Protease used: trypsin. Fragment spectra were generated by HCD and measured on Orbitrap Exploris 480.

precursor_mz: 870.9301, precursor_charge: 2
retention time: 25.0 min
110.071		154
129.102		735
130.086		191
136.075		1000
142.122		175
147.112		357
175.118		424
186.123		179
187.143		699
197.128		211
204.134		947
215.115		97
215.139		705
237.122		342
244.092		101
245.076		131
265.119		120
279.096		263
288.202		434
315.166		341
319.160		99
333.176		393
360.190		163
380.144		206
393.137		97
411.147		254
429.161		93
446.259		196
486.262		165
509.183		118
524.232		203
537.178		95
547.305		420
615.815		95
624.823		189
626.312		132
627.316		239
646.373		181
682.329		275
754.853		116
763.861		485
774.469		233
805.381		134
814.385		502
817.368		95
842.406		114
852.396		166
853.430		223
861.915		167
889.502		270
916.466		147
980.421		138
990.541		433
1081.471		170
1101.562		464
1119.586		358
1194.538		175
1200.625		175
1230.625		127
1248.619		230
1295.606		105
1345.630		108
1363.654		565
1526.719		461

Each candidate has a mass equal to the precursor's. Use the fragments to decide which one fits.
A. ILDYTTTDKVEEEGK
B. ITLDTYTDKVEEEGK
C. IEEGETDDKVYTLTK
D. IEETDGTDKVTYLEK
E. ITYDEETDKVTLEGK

ITYDEETDKVTLEGK, labeled E. Series b and y, matched ions: 4 for A, 7 for B, 2 for C, 2 for D and 20 for E.

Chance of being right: 99%
Annotation: 136.075 imm. Y, 204.134 y2, 129.102 y1-18, 215.139 b2, 187.143 a2, 1363.654 y12, 814.385 y14^2, 763.861 y13^2, 1101.562 y10-18, 1526.719 y13, 990.541 y9, 547.305 y5, 333.176 y3, 1119.586 y10, 147.112 y1, 237.122 internal TY-28, 315.166 y3-18, 682.329 y12^2, 889.502 y8, 279.096 internal YD, 774.469 y7, 1248.619 y11, 197.128 b2-18, 380.144 internal TYD, 446.259 y4, 130.086 y1-17, 624.823 y11^2, 646.373 y6, 186.123 y2-18, 1194.538 b10, 861.915 precursor-18^2, 360.190 b3-18, 805.381 y14-18^2, 245.076 internal DE, 1230.625 y11-18, 265.119 internal TY, 509.183 internal TYDE, 754.853 y13-18^2, 1345.630 y12-18, 1295.606 b11, 537.178 internal YDEE, 615.815 y11-18^2